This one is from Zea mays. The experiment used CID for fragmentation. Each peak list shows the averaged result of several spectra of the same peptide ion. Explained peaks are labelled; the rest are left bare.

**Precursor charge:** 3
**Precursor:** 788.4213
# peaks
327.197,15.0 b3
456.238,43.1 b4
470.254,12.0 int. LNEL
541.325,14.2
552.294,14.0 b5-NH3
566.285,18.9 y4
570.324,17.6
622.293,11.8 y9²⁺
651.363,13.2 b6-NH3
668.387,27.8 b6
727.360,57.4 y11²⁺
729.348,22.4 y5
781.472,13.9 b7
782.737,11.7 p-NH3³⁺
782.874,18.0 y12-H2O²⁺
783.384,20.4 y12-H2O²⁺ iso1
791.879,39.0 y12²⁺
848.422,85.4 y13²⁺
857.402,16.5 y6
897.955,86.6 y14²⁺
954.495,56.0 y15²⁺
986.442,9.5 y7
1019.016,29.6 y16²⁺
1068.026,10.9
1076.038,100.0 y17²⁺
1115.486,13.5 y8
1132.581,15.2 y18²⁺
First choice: VLNELVLEPLKEEQYYEVR
Reliability: confident, 99%
Calculated monoisotopic mass: 2362.2420 Da
Intensity explained: 95%
Bond coverage: 14 of 18
Stretches of unproven order: P9-L10, Y16-R19